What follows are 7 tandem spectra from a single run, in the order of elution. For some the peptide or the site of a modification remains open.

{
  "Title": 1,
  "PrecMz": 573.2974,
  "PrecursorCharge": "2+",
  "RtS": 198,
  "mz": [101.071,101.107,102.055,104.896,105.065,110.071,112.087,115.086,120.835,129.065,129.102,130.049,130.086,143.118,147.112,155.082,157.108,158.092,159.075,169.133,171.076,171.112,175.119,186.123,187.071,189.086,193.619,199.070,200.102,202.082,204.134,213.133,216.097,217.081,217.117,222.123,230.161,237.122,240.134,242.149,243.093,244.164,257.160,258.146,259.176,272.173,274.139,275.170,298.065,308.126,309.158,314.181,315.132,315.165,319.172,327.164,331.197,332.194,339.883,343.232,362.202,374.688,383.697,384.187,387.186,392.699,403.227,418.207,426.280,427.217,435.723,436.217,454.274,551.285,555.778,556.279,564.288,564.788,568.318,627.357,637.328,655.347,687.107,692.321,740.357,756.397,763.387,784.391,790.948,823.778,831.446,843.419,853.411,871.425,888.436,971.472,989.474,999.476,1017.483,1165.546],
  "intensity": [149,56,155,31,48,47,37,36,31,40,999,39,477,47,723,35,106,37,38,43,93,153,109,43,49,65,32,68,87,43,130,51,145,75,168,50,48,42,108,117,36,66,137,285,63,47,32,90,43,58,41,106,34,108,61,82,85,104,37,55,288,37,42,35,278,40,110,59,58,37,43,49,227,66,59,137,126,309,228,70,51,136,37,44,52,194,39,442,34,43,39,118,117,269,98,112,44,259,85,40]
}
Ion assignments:
101.071,immonium Q
101.107,immonium K
102.055,immonium E
112.087,immonium R-NH3
129.102,y1-H2O
130.086,y1-NH3
147.112,y1
189.086,internal SE-CO
199.070,internal SE-H2O
202.082,internal NS
216.097,internal SQ
217.081,internal SE
230.161,a2
257.160,y2-H2O
258.146,y2-NH3
275.170,y2
319.172,b6-H2O 2+
362.202,y3
383.697,b7-H2O 2+
384.187,b7-NH3 2+
387.186,y7-H2O 2+
392.699,b7 2+
426.280,a4
435.723,y8-H2O 2+
436.217,b8 2+
454.274,b4
551.285,b5-NH3
564.288,precursor-H2O 2+
564.788,precursor-NH3 2+
568.318,b5
627.357,a6
655.347,b6
692.321,y6
756.397,a7
784.391,b7
853.411,b8-H2O
871.425,b8
888.436,y8
971.472,y9-H2O
989.474,y9
999.476,b9
Best hit: RTPVNSESQK
Estimated confidence: high
Not ruled out: none close

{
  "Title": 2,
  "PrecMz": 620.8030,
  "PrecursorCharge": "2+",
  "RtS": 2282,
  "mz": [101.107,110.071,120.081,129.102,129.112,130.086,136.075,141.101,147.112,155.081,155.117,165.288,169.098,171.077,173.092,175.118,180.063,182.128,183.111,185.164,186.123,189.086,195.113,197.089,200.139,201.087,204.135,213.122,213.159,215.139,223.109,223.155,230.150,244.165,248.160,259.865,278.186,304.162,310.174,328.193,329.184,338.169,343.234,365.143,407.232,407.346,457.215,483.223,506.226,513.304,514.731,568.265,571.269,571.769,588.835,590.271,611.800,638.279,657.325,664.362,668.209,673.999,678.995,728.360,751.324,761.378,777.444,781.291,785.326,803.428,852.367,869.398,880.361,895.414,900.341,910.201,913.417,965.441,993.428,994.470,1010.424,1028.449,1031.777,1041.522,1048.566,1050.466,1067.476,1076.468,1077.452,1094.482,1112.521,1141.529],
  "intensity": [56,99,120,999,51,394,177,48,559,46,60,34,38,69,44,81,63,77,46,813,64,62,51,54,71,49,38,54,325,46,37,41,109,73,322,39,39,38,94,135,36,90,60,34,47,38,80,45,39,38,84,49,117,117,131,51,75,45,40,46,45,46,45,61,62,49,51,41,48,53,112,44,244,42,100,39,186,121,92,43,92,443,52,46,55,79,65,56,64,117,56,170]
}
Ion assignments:
101.107,immonium K
129.102,y1-H2O
130.086,y1-NH3
147.112,y1
185.164,a2
213.159,b2
215.139,internal IT
230.150,y2-H2O
248.160,y2
310.174,b3-H2O
343.234,y3-H2O
457.215,y8 2+
514.731,y9 2+
571.269,y10 2+
571.769,y10 2+ isotope
611.800,precursor-H2O 2+
751.324,b7
852.367,a8
880.361,b8
895.414,y8-H2O
913.417,y8
1010.424,y9-H2O
1028.449,y9
1094.482,b10
1141.529,y10
Best hit: VLDTNGEEITK and a sodium ion in place of a proton (+21.982 Da), position not fixed by the fragments
Estimated confidence: fairly high
Not ruled out: none close

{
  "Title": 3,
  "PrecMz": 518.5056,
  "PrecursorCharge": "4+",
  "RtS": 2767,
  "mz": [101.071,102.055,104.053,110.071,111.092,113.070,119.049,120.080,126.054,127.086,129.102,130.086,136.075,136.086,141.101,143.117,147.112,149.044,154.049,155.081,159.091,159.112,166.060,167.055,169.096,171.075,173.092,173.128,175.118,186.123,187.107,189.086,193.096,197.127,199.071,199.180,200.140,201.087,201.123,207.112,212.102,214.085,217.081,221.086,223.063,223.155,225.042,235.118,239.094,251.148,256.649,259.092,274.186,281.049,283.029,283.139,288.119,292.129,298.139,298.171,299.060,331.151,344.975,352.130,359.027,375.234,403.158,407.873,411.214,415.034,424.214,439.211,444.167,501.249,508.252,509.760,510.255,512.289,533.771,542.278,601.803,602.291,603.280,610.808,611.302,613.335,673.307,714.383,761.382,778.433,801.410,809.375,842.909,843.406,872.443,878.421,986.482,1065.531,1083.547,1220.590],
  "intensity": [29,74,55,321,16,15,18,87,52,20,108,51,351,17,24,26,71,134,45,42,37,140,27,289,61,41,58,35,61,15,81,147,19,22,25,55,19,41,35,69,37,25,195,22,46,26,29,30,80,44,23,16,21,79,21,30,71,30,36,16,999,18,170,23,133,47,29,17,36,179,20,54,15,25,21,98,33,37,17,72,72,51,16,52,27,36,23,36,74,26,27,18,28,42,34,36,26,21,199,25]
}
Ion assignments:
102.055,immonium E
104.053,immonium M
110.071,immonium H
136.075,immonium Y
159.112,a2
169.096,b2-H2O
175.118,y1
187.107,b2
256.649,y4 2+
274.186,y2
283.139,internal PNA
288.119,internal SEA
292.129,internal AYG
298.139,b3-H2O
298.171,y5-H2O 2+
352.130,internal YGM
375.234,y3
439.211,internal GMIH
512.289,y4
533.771,y10-NH3 2+
542.278,y10 2+
601.803,y11-H2O 2+
602.291,y11-NH3 2+
610.808,y11 2+
613.335,y5
714.383,y6
761.382,y14 2+
801.410,y7
842.909,y15 2+
843.406,y15 2+ isotope
872.443,y8
878.421,y16 2+
986.482,y18 2+
1065.531,y10-H2O
1083.547,y10
1220.590,y11
Best hit: VSEAYGMIHPNASTTHTVR
Estimated confidence: medium
Not ruled out: none close

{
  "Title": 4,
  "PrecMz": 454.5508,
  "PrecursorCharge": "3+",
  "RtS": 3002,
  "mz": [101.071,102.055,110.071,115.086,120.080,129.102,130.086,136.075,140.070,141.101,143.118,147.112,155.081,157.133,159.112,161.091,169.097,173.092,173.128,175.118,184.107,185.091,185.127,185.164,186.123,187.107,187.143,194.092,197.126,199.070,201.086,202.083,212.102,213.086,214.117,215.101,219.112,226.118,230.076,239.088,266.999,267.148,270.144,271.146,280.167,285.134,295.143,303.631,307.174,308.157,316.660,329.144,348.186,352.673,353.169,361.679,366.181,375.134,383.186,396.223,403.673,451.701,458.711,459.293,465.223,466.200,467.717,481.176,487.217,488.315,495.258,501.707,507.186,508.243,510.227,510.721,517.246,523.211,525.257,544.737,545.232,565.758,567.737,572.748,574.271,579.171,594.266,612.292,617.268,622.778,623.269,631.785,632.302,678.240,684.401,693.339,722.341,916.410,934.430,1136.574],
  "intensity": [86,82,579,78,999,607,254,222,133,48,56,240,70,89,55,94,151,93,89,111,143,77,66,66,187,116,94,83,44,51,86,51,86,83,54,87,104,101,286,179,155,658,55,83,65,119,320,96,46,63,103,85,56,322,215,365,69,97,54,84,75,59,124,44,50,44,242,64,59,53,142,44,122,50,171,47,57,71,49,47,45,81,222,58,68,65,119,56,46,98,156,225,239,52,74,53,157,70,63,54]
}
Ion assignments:
101.071,immonium Q
129.102,y1-H2O
130.086,y1-NH3
147.112,y1
187.107,a2
215.101,b2
329.144,b3
383.186,y10 3+
458.711,y8-H2O 2+
459.293,y4
467.717,y8 2+
508.243,b5-NH3
517.246,y9 2+
565.758,y10-NH3 2+
574.271,y10 2+
622.778,y11-H2O 2+
623.269,y11-NH3 2+
631.785,y11 2+
678.240,b6
684.401,y6
916.410,y8-H2O
934.430,y8
Best hit: VDNVPDPQLQAK with a calcium ion in place of two protons (+37.947 Da); the site is not settled
Estimated confidence: fairly high
Not ruled out: none close

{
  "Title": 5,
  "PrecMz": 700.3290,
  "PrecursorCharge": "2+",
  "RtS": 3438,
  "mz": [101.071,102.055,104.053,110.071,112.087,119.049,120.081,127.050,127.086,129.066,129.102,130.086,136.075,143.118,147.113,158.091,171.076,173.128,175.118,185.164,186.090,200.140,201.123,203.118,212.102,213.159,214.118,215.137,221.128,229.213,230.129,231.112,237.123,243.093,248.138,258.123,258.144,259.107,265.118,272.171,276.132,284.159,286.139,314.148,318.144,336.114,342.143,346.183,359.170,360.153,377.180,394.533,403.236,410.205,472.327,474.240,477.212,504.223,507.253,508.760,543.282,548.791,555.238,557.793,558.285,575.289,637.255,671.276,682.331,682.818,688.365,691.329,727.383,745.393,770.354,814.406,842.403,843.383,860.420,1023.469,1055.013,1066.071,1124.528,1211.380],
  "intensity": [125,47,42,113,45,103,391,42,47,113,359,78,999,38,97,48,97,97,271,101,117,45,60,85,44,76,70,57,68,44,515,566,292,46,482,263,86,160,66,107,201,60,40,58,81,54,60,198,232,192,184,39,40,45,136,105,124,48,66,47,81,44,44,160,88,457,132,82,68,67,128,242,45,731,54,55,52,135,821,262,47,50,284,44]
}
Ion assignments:
101.071,a1
112.087,immonium R-NH3
120.081,immonium F
136.075,immonium Y
158.091,y1-NH3
175.118,y1
215.137,internal IT
237.123,internal TY-CO
248.138,a2
258.123,b2-H2O
259.107,b2-NH3
265.118,internal TY
276.132,b2
286.139,internal N[+0.9840]GI
346.183,y3
359.170,b3-H2O
360.153,b3-NH3
377.180,b3
474.240,y4
575.289,y5
637.255,b5-H2O
688.365,y6
691.329,precursor-H2O 2+
727.383,y7-H2O
745.393,y7
842.403,y8-H2O
843.383,y8-NH3
860.420,y8
1023.469,y9
1124.528,y10
Best hit: QFTYN[+0.9840]GITQGNR
Estimated confidence: high
Not ruled out: none close

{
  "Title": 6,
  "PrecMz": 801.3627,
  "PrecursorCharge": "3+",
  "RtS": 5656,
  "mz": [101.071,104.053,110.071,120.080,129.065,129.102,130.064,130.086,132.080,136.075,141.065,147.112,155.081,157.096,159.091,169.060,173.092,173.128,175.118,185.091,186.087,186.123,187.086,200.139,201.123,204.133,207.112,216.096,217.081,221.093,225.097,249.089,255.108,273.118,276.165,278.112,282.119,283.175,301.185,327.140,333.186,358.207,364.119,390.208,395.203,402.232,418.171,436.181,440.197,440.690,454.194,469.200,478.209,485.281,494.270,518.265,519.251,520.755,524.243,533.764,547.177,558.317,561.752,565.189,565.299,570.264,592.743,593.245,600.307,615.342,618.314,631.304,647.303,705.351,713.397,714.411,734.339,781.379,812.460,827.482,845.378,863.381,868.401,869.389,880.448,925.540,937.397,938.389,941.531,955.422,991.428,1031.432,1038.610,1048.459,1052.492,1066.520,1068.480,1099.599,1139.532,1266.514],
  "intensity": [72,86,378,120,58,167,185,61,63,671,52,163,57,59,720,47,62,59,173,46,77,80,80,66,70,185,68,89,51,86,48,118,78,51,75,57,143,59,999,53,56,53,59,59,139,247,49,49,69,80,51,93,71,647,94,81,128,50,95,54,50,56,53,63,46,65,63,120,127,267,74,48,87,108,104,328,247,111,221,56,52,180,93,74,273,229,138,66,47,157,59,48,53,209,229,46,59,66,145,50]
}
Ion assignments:
101.071,a1
104.053,immonium M
110.071,immonium H
120.080,immonium F
136.075,immonium Y
175.118,y1
216.096,a2
333.186,y3
364.119,b3-NH3
454.194,b7-H2O 2+
519.251,y5
592.743,b9-H2O 2+
593.245,b9-NH3 2+
600.307,y6-H2O
618.314,y6
705.351,y7
868.401,y8
955.422,y9
1052.492,y10
Best hit: QDHFM[+15.9949]LHYNFPSYSVGETGR isolated at M+1
Estimated confidence: medium
Not ruled out: none close

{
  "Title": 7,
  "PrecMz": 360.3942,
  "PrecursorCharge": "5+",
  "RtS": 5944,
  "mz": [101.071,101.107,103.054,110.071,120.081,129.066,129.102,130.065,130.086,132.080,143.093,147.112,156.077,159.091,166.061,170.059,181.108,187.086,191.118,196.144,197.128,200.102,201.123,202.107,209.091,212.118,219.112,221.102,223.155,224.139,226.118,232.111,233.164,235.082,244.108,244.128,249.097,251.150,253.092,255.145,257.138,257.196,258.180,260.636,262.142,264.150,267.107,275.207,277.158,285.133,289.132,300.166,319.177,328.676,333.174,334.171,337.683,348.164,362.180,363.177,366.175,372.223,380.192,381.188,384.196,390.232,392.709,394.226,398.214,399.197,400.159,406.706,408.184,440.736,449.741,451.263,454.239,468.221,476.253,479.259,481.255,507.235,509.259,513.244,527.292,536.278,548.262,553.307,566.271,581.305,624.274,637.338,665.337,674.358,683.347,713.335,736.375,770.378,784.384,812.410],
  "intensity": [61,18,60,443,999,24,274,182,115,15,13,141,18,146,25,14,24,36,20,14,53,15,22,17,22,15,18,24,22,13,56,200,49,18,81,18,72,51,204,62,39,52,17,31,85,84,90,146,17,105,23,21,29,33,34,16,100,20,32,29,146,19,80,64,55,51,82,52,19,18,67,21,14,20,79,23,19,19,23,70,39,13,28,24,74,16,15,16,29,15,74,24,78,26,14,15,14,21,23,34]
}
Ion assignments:
101.107,immonium K
110.071,immonium H
120.081,immonium F
129.102,y1-H2O
130.086,y1-NH3
147.112,y1
235.082,b2-H2O
244.128,y2-NH3
253.092,b2
333.174,b6-H2O 2+
348.164,b3-H2O
366.175,b3
451.263,a4
479.259,b4
536.278,b5
665.337,b6-H2O
683.347,b6
Best hit: DHIIGFTSNPVSVAPNK isolated at M+2
Estimated confidence: medium
Not ruled out: DHIIGFTSNPVSVAPN[+0.9840]K isolated at M+1, very low
Either deamidation, or the instrument picked a heavier isotope.

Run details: Enzymatic digestion was performed using trypsin. The fragmentation method was HCD, and the measurements were made on Q Exactive.